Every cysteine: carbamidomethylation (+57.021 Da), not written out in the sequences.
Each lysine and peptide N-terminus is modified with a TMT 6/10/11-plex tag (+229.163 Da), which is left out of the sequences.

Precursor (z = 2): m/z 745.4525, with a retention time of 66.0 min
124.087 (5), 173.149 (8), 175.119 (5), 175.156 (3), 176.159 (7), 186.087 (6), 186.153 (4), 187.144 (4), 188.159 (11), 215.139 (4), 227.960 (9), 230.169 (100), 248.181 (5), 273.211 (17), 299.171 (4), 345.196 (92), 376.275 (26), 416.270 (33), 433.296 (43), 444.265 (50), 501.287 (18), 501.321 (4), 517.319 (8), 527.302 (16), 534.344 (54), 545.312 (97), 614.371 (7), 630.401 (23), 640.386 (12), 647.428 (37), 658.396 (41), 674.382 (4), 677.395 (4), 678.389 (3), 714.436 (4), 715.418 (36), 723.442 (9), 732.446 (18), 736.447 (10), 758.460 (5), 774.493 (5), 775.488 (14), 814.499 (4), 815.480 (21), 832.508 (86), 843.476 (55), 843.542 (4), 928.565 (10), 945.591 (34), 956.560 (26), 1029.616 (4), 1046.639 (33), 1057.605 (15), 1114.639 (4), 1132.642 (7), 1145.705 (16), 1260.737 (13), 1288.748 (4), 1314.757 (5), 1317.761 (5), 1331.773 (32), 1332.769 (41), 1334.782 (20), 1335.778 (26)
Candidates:
1. DVTIGQLTGK [very high]
PTMs: only the fixed ones
Molecular formula: C60[13C]8H118N14[15N]2O20
Theoretical neutral mass: 1488.8917 Da
Precursor mass error: -0.9 ppm
Bond coverage: 9 of 9
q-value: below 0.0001
Source protein: Signal recognition particle subunit SRP68 (Srp68, Q9VSS2)
Position in protein: 83-92
Taxon: Drosophila melanogaster
Labelled peaks: {"230.169": "whole tag", "545.312": "b3", "345.196": "b1", "832.508": "y6", "843.476": "b6", "534.344": "y3", "444.265": "b2", "433.296": "y2", "658.396": "b4", "647.428": "y4", "715.418": "b5", "945.591": "y7", "416.270": "a2", "1046.639": "y8", "376.275": "y1", "956.560": "b7", "630.401": "y4-NH3", "815.480": "y6-NH3", "527.302": "b3-H2O", "1145.705": "y9", "1057.605": "b8", "775.488": "y5", "640.386": "b4-H2O", "928.565": "y7-NH3", "736.447": "p-H2O++", "517.319": "a3", "186.087": "internal GQ", "758.460": "y5-NH3", "299.171": "internal IGQ", "1029.616": "y8-NH3", "814.499": "y6-H2O", "215.139": "internal TI", "187.144": "internal TI-CO", "1114.639": "b9"}

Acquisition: In terms of species, the sample is from Drosophila melanogaster. Digestion was done with trypsin. Acquisition: HCD on Orbitrap Fusion.